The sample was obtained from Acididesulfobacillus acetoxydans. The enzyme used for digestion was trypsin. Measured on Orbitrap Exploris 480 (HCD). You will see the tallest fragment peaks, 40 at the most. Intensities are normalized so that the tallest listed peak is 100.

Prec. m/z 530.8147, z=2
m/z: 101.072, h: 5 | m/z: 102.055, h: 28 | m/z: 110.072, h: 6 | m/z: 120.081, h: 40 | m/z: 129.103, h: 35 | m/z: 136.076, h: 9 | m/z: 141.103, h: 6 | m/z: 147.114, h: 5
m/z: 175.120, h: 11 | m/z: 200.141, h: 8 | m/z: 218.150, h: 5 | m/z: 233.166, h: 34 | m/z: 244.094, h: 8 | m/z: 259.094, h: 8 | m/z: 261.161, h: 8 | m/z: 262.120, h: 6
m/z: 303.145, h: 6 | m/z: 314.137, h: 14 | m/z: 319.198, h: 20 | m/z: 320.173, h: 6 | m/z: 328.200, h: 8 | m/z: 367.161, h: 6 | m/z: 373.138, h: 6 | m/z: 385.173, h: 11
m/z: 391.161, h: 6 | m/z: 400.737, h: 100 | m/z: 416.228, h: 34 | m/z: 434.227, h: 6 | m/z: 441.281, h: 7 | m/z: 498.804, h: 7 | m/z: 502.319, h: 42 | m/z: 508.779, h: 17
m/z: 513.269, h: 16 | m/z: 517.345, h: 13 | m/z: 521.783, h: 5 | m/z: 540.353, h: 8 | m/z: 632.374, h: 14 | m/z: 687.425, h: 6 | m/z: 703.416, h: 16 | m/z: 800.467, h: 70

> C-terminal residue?
R = arginine.

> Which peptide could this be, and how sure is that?
FLPADKTIR
How sure: near certain, 99%
Other contenders: nothing close

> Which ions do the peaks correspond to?
175.120 is y1 | 517.345 is y4 | 632.374 is y5 | 703.416 is y6 | 800.467 is y7 | 400.737 is y7++ | 261.161 is b2 | 233.166 is a2 | 513.269 is internal PADKT | 120.081 is imm. F